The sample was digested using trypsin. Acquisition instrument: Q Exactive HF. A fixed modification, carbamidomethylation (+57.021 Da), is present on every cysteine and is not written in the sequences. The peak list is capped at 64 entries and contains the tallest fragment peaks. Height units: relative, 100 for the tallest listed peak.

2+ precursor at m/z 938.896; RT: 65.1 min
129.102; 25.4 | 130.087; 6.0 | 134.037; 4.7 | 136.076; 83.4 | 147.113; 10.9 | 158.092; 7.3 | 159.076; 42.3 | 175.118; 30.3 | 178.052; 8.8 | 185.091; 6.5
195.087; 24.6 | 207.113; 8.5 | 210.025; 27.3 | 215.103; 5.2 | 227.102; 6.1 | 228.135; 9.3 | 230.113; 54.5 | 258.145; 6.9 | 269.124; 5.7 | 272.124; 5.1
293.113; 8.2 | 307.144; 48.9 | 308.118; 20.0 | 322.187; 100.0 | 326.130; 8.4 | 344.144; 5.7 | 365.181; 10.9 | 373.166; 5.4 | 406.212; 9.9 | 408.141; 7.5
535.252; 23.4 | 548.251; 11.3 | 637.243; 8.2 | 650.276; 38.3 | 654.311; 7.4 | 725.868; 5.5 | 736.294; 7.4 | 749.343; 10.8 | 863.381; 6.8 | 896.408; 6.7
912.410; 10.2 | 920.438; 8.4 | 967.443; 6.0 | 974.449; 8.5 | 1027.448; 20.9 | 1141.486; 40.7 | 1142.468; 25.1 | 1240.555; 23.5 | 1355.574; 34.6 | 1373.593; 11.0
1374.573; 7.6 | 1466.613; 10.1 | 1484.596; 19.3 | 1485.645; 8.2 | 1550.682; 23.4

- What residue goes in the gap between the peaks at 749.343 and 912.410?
  Observed 163.067, residue mass 163.063, matched to tyrosine (Y).

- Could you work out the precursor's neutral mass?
  1875.777 Da, found by subtracting 1.00728 from the m/z and multiplying the difference by 2.

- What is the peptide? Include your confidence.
  TGAYEDVNDYVDEVCK
Assignment confidence: 0.99

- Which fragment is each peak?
  y1-H2O: 129.10
y1-NH3: 130.09
imm(Y): 136.08
y1: 147.11
b2: 159.08
DV internal: 215.10
b3: 230.11
YE internal: 293.11
y2: 307.14
EDV internal: 344.14
y3: 406.21
YED internal: 408.14
y4: 535.25
b6: 637.24
y5: 650.28
y6: 749.34
y7: 912.41
y8: 1027.45
y9: 1141.49
y10: 1240.56
y11: 1355.57
y12-H2O: 1466.61
y12: 1484.60

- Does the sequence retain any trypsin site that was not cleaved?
  No missed cleavages.

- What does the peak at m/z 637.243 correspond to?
  Peak m/z 637.243 -> b6: the first 6 residues (TGAYED), charge 1+.